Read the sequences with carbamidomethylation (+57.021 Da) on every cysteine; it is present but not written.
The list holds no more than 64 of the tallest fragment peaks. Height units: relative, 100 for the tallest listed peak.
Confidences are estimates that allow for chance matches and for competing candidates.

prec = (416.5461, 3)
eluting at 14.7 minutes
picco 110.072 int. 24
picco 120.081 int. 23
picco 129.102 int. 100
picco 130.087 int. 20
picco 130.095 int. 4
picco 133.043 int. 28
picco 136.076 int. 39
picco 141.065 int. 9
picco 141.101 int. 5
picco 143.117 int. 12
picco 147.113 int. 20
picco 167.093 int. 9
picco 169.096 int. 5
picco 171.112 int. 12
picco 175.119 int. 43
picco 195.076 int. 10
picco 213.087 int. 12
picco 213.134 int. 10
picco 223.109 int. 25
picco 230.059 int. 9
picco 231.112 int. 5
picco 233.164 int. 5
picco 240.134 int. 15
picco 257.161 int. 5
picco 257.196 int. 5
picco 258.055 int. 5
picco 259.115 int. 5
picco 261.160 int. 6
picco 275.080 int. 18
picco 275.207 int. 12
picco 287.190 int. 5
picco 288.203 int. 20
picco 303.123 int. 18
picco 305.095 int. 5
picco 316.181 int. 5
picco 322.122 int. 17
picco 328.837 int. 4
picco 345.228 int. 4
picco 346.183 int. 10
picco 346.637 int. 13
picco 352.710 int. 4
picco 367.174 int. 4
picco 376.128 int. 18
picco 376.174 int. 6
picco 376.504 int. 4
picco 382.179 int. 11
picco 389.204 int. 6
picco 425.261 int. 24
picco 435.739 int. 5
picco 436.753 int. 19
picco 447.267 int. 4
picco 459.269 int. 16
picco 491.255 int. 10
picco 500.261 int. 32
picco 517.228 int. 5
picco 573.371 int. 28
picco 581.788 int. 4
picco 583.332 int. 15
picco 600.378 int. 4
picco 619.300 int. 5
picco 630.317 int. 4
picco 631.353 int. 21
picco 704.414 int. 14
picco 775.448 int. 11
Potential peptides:
1) CNTPAMGLQKK (secure, 99%)
PTMs: only the fixed ones | Elemental formula: C51H90N16O16S2 | Bond coverage: 7 of 10 | From protein: Lysyl oxidase homolog 2 (LOXL2, Q9Y4K0) | Observed mass: 1246.616 Da | Residues whose order the peaks leave open: C1-N2, G7-Q9
Peak labels:
| m/z | ion |
|---|---|
| 129.102 | y1-H2O |
| 130.087 | y1-NH3 |
| 133.043 | a1 |
| 147.113 | y1 |
| 257.196 | y2-H2O |
| 258.055 | b2-NH3 |
| 275.080 | b2 |
| 275.207 | y2 |
| 287.190 | y5 2+ |
| 352.710 | y6 2+ |
| 376.128 | b3 |
| 436.753 | y8 2+ |
| 573.371 | y5 |
| 704.414 | y6 |
| 775.448 | y7 |

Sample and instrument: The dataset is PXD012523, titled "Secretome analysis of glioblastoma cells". The sample was sourced from Homo sapiens. Sample details: strain: LN308 glioblastoma cell line; material: conditioned medium (secretome); medium: serum-free DMEM; extract: ethanol-precipitated proteins, tryptic digest. Protease used: trypsin. Which instrument and fragmentation? Q Exactive and HCD.